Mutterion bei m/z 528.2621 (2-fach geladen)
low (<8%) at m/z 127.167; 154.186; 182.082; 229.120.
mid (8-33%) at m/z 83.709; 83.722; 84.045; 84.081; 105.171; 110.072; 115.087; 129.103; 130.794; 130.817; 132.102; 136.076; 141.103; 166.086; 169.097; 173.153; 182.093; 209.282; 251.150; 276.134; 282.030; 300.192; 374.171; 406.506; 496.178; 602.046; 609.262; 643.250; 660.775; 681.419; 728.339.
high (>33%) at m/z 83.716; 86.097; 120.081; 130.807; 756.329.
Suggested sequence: IHNEDFPAL
ID confidence: 95%
Alternative assignments: nothing close
Molecular formula: C48H70N12O15 | Calculated mass: 1054.5084 Da | Mass error: +1.2 ppm | Intensity explained: 43% | Cleavages seen: 4 of 8 | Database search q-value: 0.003 | From protein: CCR4-NOT transcription complex subunit 2 (CNOT2, Q9NZN8) | Location: 275-283 | Protein's organism: Homo sapiens | Observed mass: 1054.510 Da | Order not shown by the fragments: I1-H2, N3-D5, P7-A8
Annotated peaks: y1 132.102, y3 300.192, b2 251.150, b5 609.262, b6 756.329, a6 728.339, int HNED 496.178, E-18 immonium 84.045, L/I immonium 86.097, H immonium 110.072, F immonium 120.081

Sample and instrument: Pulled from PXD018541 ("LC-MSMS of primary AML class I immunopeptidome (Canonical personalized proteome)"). The biological material was derived from Homo sapiens. The sample: material: leukemic blasts; clinical group: acute myeloid leukemia; extract: MHC class I peptides. No digest: the peptides were measured without adding a protease. Analysis was carried out on Q Exactive HF.